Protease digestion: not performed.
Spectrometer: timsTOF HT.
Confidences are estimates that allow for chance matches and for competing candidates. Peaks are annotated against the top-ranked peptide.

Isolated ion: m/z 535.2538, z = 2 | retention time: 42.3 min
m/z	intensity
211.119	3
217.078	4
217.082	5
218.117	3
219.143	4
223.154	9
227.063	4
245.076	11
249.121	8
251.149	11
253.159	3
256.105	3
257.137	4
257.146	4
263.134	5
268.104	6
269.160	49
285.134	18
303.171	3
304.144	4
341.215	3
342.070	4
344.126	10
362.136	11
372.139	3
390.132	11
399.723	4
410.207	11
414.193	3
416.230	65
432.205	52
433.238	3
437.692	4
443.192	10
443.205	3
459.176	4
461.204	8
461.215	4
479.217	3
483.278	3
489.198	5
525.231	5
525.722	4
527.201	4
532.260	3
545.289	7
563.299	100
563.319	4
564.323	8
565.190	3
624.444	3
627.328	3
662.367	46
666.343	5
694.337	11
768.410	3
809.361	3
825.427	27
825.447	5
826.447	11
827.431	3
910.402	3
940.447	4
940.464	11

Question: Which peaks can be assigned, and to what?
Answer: 269.160: y2 +HL, 416.230: y3 +F, 563.299: y4 +F, 662.367: y5 +V, 825.427: y6 +Y, 940.464: y7 +D, 245.076: b2 +ED, 251.149: y2-H2O, 545.289: y4-H2O, 227.063: b2-H2O, 390.132: b3-H2O, 489.198: b4-H2O, 217.082: a2, 285.134: int FH, 410.207: int YVF, 432.205: int FFH, 525.231: int DYVF

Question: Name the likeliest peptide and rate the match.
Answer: EDYVFFHL, firm

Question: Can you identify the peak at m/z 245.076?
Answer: m/z 245.076 = b2; the first 2 residues (ED), charge 1+.